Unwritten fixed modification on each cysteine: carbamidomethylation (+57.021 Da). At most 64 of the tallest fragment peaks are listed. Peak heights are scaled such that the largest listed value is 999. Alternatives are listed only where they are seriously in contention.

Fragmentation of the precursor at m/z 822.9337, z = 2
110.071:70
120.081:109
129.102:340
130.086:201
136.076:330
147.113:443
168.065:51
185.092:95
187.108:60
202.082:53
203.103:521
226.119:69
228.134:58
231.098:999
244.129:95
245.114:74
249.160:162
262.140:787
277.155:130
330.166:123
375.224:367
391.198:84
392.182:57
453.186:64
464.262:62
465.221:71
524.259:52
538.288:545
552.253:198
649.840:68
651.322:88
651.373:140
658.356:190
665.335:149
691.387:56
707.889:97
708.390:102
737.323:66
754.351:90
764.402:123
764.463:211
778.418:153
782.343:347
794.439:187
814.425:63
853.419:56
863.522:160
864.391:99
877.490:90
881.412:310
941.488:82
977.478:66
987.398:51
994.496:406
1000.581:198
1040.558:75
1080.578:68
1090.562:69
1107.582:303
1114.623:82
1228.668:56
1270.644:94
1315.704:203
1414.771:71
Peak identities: y_1+ +K = 147.113; y_2+ +D = 262.140; y_3+ +L = 375.224; y_4+ +Y = 538.288; y_5+ +I = 651.373; y_6+ +L = 764.463; y_7+ +V = 863.522; y_8+ +H = 1000.581; y_9+ +N = 1114.623; y_10+ +N = 1228.668; y_11+ +S = 1315.704; y_11++ = 658.356; y_12+ +V = 1414.771; y_12++ = 707.889; b_2+ +TE = 231.098; b_3+ +V = 330.166; b_7+ = 782.343; b_8+ +V = 881.412; b_9+ +L = 994.496; b_10+ +I = 1107.582; b_11+ +Y = 1270.644; y_1-H2O+ = 129.102; y_1-NH3+ = 130.086; y_2-H2O+ = 244.129; y_2-NH3+ = 245.114; y_11-NH3++ = 649.840; b_8-NH3+ = 864.391; b_9-NH3+ = 977.478; b_10-NH3+ = 1090.562; a_2+ = 203.103; a_7+ = 754.351; a_8+ = 853.419; p-NH3++ = 814.425; internal-VS = 187.108; internal-SN = 202.082; internal-IY-CO = 249.160; internal-IY = 277.155; internal-YLD = 392.182; internal-SNNH = 453.186; internal-NHVL = 464.262; internal-NNHV = 465.221; imm H = 110.071; imm Y = 136.076; y_12++ M+1 = 708.390
Best candidate: TEVSNNHVLIYLDK
Match probability: 0.99
Explained intensity: 83%
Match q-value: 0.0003
From protein: Alpha-2-macroglobulin (A2M, Q7SIH1)
Protein positions: 1444-1457
Organism: Bos taurus
Stretches of unproven order: T1-E2

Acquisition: Digestion: trypsin. The experiment used Q Exactive as its mass spectrometer.